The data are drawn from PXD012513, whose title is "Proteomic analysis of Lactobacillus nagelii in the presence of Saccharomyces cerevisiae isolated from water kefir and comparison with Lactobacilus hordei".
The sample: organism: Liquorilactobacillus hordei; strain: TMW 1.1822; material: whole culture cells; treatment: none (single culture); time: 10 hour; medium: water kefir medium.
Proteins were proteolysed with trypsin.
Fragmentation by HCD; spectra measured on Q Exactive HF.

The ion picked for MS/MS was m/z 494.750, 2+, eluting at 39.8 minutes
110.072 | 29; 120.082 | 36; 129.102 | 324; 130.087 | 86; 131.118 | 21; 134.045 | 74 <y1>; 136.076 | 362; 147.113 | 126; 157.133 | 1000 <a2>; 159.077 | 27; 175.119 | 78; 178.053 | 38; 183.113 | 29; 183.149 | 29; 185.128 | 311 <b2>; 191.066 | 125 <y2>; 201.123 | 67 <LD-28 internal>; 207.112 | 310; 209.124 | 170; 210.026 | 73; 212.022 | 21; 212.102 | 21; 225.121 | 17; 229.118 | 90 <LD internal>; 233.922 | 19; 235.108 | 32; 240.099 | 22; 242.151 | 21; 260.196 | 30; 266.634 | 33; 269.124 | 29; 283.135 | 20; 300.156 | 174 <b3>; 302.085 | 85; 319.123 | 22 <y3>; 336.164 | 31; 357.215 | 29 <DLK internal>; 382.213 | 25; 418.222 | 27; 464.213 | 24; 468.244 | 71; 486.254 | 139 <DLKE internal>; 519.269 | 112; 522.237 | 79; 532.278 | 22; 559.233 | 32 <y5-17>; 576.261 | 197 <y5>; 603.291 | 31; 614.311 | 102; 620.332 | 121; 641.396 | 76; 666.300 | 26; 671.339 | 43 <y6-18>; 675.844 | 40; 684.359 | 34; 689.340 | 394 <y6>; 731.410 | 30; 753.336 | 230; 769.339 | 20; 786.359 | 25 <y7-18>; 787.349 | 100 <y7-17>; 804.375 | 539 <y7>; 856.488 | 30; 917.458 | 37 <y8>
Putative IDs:
  ALDLKEQGD (99%)
Molecular formula: C41H69N11O17 | Monoisotopic mass: 987.4873 Da | Source protein: UDP-N-acetylmuramoyl-L-alanyl-D-glutamate--2,6-diaminopimelate ligase (murE, A0A3S6QQ19) | Taxon: Liquorilactobacillus hordei | Precursor neutral mass: 987.485 Da | Order not shown by the fragments: K5-E6